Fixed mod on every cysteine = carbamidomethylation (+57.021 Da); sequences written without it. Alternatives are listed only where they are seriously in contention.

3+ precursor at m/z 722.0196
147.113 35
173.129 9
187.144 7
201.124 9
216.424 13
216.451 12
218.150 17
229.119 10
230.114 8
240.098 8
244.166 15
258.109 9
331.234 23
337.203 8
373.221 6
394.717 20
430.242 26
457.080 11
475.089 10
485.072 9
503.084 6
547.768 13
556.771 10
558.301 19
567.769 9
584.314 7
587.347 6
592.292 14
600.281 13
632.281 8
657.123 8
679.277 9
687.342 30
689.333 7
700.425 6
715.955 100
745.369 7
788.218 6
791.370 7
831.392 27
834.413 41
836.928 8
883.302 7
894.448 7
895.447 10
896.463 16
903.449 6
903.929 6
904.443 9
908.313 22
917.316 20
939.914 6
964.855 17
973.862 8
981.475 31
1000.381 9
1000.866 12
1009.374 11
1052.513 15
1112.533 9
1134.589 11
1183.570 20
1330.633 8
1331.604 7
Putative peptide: ENLRAPGSASEAFFEQGPTR (99%)
Calculated mass: 2163.0345 Da | Precursor mass error: +1.1 ppm | Intensity explained: 32% | Protein match: ferroxidase (CP, A0A3Q1NJB1) | Residues: 395-414 | Protein's organism: Bos taurus | Neutral mass: 2163.037 Da | Order taken from the database: E1-L3, R4-A5, P6-A9, S10-E11, P18-R20
Peak annotations: y7 (834.413), y8 (981.475), y6 (687.342), y4 (430.242), b12 (1183.570), y5 (558.301), b9 (896.463), y9 (1052.513), b12^2+ (592.292), b11-H2O^2+ (547.768), b11^2+ (556.771), y17-H2O^2+ (895.447), b11 (1112.533), y17^2+ (904.443), b13 (1330.633), b5 (584.314), y3 (373.221)

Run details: The sample under study is from Bos taurus. Protease used: trypsin. Note that the data were acquired on Q Exactive with HCD fragmentation.